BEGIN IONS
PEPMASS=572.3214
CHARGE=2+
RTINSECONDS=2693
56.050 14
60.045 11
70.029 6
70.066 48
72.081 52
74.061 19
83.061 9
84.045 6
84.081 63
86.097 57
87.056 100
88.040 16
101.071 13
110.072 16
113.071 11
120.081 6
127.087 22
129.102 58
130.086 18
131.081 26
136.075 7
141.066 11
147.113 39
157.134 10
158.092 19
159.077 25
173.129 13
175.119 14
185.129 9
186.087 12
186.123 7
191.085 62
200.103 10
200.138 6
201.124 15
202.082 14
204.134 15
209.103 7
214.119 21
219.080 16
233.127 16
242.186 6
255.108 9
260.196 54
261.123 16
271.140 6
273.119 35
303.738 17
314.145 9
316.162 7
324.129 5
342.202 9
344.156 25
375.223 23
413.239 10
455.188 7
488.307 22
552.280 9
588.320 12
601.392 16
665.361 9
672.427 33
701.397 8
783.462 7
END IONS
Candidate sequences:
  ASNAQAILDLK: confident
Modified residues: none
Precursor error: -1.1 ppm
Backbone bonds with an ion: 9 of 10
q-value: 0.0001
Source protein: Extracellular matrix binding protein (FTRO_0010660, A0A3F3HCC6)
Residues: 173-183
Residues the ladder does not order: A1-S2
Annotation:
147.113	y1
260.196	y2
375.223	y3
488.307	y4
601.392	y5
672.427	y6
159.077	b2
273.119	b3
344.156	b4
129.102	y1-H2O
130.086	y1-NH3
242.186	y2-H2O
783.462	y7-NH3
141.066	b2-H2O
255.108	b3-H2O
455.188	b5-NH3
131.081	a2
316.162	a4
271.140	int. AQA
314.145	int. NAQ
342.202	int. ILD
413.239	int. AILD
60.045	immonium S
84.045	immonium Q-NH3
84.081	immonium K-NH3
86.097	immonium L/I
87.056	immonium N
88.040	immonium D
101.071	immonium Q

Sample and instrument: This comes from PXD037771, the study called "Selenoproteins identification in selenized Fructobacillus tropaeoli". The material is from Fructobacillus tropaeoli. Sample details: strain: CRL 2034; material: cell-free extract; medium: MRSf; time: 24 h growth; extract: size-exclusion chromatography selenium peak fraction, trypsin digest. Digestion was done with trypsin. Acquisition details: instrument Q Exactive HF, fragmentation HCD.